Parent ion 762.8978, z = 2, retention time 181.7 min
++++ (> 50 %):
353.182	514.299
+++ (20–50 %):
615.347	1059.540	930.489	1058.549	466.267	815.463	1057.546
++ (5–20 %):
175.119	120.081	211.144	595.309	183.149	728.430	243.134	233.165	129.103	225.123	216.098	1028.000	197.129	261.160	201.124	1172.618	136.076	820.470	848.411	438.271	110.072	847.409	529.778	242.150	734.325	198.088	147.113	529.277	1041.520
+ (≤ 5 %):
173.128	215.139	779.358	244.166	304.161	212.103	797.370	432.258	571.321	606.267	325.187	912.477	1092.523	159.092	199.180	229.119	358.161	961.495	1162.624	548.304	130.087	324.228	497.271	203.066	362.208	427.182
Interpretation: [Gln->pyro-Glu]-QLQLEDSITPIER
Match confidence: firm
Could also be: -
PTMs: cyclisation to pyroglutamate on the N-terminus; Calculated mass: 1523.7831 Da; Explained intensity: 68%; Bonds covered: 10 of 12
What each peak is: 175.119: y1, 304.161: y2, 514.299: y4, 615.347: y5, 728.430: y6, 815.463: y7, 930.489: y8, 1059.540: y9, 1172.618: y10, 225.123: b2, 353.182: b3, 466.267: b4, 595.309: b5, 797.370: b7, 497.271: y4-NH3, 912.477: y8-H2O, 1041.520: y9-H2O, 779.358: b7-H2O, 197.129: a2, 325.187: a3, 438.271: a4, 173.128: internal SI-CO, 183.149: internal PI-CO, 201.124: internal SI, 203.066: internal DS, 211.144: internal PI, 215.139: internal IT, 242.150: internal LQ, 243.134: internal LE, 358.161: internal LED

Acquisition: This sample is of Drosophila melanogaster origin. Experimental condition: strain: S2R+; material: cells; genotype: control knockdown (lacZ dsRNA). Peptides were generated by digestion with trypsin. Instrument and fragmentation method: Q Exactive Plus, HCD.